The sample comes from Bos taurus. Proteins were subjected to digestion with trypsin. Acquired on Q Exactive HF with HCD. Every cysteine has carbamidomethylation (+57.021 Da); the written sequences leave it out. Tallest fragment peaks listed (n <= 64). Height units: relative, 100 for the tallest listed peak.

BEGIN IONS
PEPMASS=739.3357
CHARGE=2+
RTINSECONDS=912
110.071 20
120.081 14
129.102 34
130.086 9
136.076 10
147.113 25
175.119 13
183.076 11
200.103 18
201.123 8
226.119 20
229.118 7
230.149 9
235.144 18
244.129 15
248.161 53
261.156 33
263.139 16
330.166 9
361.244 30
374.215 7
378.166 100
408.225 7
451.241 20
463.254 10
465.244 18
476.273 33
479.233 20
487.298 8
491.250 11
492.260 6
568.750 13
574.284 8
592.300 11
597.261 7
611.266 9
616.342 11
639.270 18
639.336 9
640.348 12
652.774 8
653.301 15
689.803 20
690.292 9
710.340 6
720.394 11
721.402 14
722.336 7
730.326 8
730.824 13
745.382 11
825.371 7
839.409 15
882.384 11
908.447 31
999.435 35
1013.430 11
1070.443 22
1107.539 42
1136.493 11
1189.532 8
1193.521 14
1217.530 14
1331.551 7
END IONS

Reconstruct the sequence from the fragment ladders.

At charge 2+, a precursor m/z of 739.3357 gives a neutral mass of 1476.657 Da.

Take water plus a proton (19.018) as the start and read the y series from the C-terminus:
y1 147.113: +128.095 = K
y2 261.156: +114.043 = N
y3 408.225: +147.069 = F
y4 465.244: +57.019 = G
y6 653.301: +188.057 = possibly G + M
y8 839.409: +186.108 = possibly S + V
y9 999.435: +160.026 = C(+57.02)
y10 1136.493: +137.058 = H
y11 1193.521: +57.028 = G
Intact peptide (MH+) less the final y ion: 284.14 = possibly F + H, or Q + R

Stepping through the b ions from the N-terminus, beginning from a proton (1.007):
b? 479.233: +478.226 = an unresolved gap
b? 639.270: +160.037 = C(+57.02)
b? 825.371: +186.101 = possibly S + V
b? 882.384: +57.013 = G
b? 1013.430: +131.046 = M
b? 1070.443: +57.013 = G
b? 1217.530: +147.087 = F
Gap from the last b ion to MH+ - H2O: 242.12 = possibly E + L/I, or K + N

So far the sequence reads [284.14 Da]GHC[186.101 Da]GMGFNK, with masses in place of the unread parts.

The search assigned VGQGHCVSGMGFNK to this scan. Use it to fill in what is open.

VGQ accounts for the 284.14 gap (calc. 284.148).
VS accounts for the 186.101 gap (calc. 186.100).
The peptide's calculated mass is 1476.660 Da.

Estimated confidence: near certain
Peak annotations: {"imm. H": 110.071, "imm. F": 120.081, "a2": 129.102, "y1-NH3": 130.086, "y1": 147.113, "y2-NH3": 244.129, "y2": 261.156, "y3": 408.225, "a5": 451.241, "y4": 465.244, "b5": 479.233, "y10²⁺": 568.750, "y11²⁺": 597.261, "b6": 639.270, "y12-NH3²⁺": 652.774, "y6": 653.301, "y13²⁺": 689.803, "y7-H2O": 722.336, "precursor-H2O²⁺": 730.326, "precursor-NH3²⁺": 730.824, "b8": 825.371, "y8": 839.409, "b9": 882.384, "y9": 999.435, "b10": 1013.430, "b11": 1070.443, "y10": 1136.493, "y11": 1193.521, "b12": 1217.530, "b13": 1331.551}